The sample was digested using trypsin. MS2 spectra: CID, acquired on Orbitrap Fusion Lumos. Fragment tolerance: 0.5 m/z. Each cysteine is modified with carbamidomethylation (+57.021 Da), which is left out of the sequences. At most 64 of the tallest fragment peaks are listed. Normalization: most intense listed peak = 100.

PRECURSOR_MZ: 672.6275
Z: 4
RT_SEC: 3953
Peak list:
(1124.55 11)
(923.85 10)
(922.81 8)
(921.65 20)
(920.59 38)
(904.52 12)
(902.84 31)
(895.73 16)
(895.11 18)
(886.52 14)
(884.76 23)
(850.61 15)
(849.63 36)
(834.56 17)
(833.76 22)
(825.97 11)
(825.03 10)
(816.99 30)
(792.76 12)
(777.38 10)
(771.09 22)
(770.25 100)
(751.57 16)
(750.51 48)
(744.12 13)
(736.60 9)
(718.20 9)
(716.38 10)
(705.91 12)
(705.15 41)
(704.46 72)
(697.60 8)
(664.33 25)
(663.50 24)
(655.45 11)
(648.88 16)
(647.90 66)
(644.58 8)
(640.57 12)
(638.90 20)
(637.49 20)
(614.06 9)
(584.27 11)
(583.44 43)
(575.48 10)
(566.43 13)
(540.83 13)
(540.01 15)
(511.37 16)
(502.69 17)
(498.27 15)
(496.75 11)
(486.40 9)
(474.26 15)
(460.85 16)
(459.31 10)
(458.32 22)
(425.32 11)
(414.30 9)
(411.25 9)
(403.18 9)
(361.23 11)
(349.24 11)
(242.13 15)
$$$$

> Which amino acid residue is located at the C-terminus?
Arginine, written R.

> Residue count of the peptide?
Residue count: 24.

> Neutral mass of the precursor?
M = (m/z − 1.00728) × 4 = 2686.481 Da.

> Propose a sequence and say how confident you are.
LQAKPVIVATQMLESMIHAPRPTR
Reliability: 99%

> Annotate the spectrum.
349.24  y_6++
834.56  y_7+
540.01  y_9++
583.44  y_10++
647.90  y_11++
704.46  y_12++
770.25  y_13++
884.76  y_15++
242.13  b_2+
637.49  b_6+
750.51  b_7+
849.63  b_8+
425.32  b_8++
460.85  b_9++
575.48  b_11++
511.37  y_4-H2O+ or b_10++
697.60  b_13++ or y_6+
751.57  b_7+ iso1
850.61  b_8+ iso1

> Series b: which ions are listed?
b2, b6, b7, b8, b9 and b11.

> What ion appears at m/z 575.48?
The identity of the m/z 575.48 peak is b_11++: the first 11 residues (LQAKPVIVATQ), charge 2+.